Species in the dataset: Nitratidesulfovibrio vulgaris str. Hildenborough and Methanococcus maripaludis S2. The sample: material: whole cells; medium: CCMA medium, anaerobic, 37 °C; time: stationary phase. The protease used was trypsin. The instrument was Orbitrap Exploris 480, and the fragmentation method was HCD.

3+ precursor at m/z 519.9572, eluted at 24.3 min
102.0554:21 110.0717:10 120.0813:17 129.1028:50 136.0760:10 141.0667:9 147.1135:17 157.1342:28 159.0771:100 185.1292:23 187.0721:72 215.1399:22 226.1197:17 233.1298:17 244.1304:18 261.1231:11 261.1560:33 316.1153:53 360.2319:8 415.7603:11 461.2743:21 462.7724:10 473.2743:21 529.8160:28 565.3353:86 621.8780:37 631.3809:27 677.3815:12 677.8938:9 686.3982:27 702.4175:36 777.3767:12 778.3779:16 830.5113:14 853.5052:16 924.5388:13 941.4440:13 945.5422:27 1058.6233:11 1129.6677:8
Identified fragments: 102.0554 E immonium | 129.1028 y1-H2O | 147.1135 y1 | 157.1342 internal IA-CO | 159.0771 a2 | 185.1292 internal IA | 187.0721 b2 | 215.1399 internal IT | 244.1304 y2-NH3 | 261.1560 y2 | 316.1153 b3 | 415.7603 y8++ | 461.2743 y4 | 473.2743 y9++ | 529.8160 y10++ | 565.3353 y11++ | 621.8780 y12++ | 631.3809 y6 | 686.3982 y13++ | 702.4175 y7 | 830.5113 y8 | 945.5422 y9 | 1058.6233 y10 | 1129.6677 y11
Proposed sequence: DAEIALDKAGITVNK
Confidence in the match: firm
Next best: none
Modifications: none
Calculated monoisotopic mass: 1556.8410 Da
Mass error: +5.6 ppm
Explained intensity: 80%
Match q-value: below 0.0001
Species: Nitratidesulfovibrio vulgaris
Measured neutral mass: 1556.850 Da